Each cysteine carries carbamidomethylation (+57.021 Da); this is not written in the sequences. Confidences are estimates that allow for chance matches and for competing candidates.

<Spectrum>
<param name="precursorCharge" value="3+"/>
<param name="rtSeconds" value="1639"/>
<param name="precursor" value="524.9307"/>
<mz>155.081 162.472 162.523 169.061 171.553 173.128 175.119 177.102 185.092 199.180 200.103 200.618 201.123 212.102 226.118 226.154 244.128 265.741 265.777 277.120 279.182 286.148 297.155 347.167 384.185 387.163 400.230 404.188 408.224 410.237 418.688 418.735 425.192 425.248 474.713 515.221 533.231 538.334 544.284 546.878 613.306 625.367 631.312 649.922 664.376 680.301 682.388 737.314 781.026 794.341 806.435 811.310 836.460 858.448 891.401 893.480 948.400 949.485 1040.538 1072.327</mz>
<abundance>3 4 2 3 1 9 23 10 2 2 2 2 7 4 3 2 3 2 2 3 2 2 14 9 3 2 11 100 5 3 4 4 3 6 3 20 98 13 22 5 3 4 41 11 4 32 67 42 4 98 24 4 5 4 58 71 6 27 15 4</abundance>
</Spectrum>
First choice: KPAQISGPGGFEGGDR [99%]
Modifications: none
Chemical formula: C67H105N21O23
Intensity explained: 76%
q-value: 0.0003
From protein: Nectin 1b (nectin1b, A0A6P6RDM8)
Precursor neutral mass: 1571.770 Da
Stretches of unproven order: K1-P2, A3-Q4, G14-D15
Peak labels: 404.19 = y4 | 794.34 = y8 | 533.23 = y5 | 893.48 = b10 | 682.39 = b7 | 891.40 = y9 | 737.31 = y7 | 680.30 = y6 | 175.12 = y1 | 515.22 = y5-H2O | 297.16 = internal PAQ | 538.33 = b5 | 347.17 = y3 | 173.13 = internal IS-CO | 201.12 = internal IS | 425.25 = b4 | 408.22 = b4-NH3 | 836.46 = b9 | 212.10 = internal GPG | 418.74 = b9^2 | 664.38 = b7-H2O | 625.37 = b6 | 155.08 = internal GP | 277.12 = internal FE | 410.24 = internal PAQI | 474.71 = y10^2 | 387.16 = y4-NH3 | 200.10 = internal AQ | 226.15 = b2 | 279.18 = b3-H2O

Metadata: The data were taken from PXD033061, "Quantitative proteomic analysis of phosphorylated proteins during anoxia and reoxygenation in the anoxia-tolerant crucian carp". In terms of species, the sample is from Carassius carassius. Conditions of this sample: material: brain; extract: phosphopeptides (TiO2 enrichment). Peptides were generated by digestion with trypsin. Analysis was carried out on Q Exactive.